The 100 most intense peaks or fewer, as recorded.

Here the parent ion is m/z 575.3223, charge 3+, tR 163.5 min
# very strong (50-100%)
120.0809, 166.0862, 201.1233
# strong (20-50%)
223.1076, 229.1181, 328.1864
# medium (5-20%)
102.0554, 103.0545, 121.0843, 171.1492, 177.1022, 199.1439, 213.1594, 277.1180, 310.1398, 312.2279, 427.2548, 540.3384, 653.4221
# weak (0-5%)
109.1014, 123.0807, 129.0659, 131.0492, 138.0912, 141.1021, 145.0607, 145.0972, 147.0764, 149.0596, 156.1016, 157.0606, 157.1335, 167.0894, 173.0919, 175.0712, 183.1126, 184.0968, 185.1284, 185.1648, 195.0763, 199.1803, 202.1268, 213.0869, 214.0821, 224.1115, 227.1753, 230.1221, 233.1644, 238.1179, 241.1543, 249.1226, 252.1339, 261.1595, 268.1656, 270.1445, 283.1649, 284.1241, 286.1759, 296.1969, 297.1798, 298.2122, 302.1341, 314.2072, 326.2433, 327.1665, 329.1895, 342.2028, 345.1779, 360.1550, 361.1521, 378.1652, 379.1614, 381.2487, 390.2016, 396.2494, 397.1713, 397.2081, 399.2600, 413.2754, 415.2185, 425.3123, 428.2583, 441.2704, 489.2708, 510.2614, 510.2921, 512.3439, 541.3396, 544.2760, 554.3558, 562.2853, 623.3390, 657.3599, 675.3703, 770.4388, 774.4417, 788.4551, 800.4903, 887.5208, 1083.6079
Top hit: DLVVLLFETALLSSGF, 0.99
Modified residues: none | Chemical formula: C82H130N16O24 | Monoisotopic mass: 1722.9444 Da | Error: +0.4 ppm | Intensity explained: 84% | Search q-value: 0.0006 | Source protein: Heat shock protein 90 (bma-hsp-90, A0A0H5S7Y7) | Organism: Brugia malayi | Peptide ends: one end was not made by the enzyme | Residues whose order the peaks leave open: D1-L2, E8-A10
Ions assigned: {"120.0809": "F immonium", "201.1233": "a2", "166.0862": "y1", "229.1181": "b2", "328.1864": "b3", "223.1076": "y2", "427.2548": "b4", "540.3384": "b5", "213.1594": "int(LV)", "199.1439": "int(VV)", "121.0843": "F immonium iso1", "102.0554": "E immonium", "277.1180": "int(FE)", "312.2279": "int(LVV)", "171.1492": "int(VV-CO)", "653.4221": "b6", "310.1398": "y3", "286.1759": "int(TAL)", "199.1803": "int(LL-CO)", "397.1713": "y4", "185.1648": "int(LV-CO)", "360.1550": "int(FET-H2O)", "227.1753": "int(LL)", "173.0919": "int(TA)", "329.1895": "b3 iso1", "202.1268": "a2 iso1", "157.0606": "int(SS-H2O)", "167.0894": "y1 iso1", "399.2600": "a4", "230.1221": "b2 iso1", "261.1595": "int(LF)", "145.0607": "int(SG)", "233.1644": "int(LF-CO)", "249.1226": "int(FE-CO)", "224.1115": "y2 iso1", "541.3396": "b5 iso1", "284.1241": "int(ETA-H2O)", "428.2583": "b4 iso1", "379.1614": "y4-H2O", "185.1284": "int(AL)", "157.1335": "int(AL-CO)", "378.1652": "int(FET)", "326.2433": "int(VLL)", "268.1656": "int(TAL-H2O)", "175.0712": "int(SS)", "145.0972": "int(TA-CO)", "425.3123": "int(LVVL)", "800.4903": "b7", "1083.6079": "b10-H2O", "296.1969": "int(LLS-H2O)", "298.2122": "int(ALL)", "302.1341": "int(ETA)", "415.2185": "int(ETAL)", "512.3439": "a5", "314.2072": "int(LLS)", "345.1779": "int(LSSG)", "623.3390": "y6", "147.0764": "int(SS-CO)", "390.2016": "int(LFE)"}

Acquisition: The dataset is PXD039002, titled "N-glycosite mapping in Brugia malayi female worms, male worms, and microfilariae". Species sampled: Brugia malayi. Recorded for this sample: material: whole worms; time: adult female; treatment: PNGase F deglycosylation in 18O water; extract: total tryptic peptides (no enrichment). Enzyme: trypsin. The mass spectrometer used was Q Exactive, with HCD as the fragmentation method.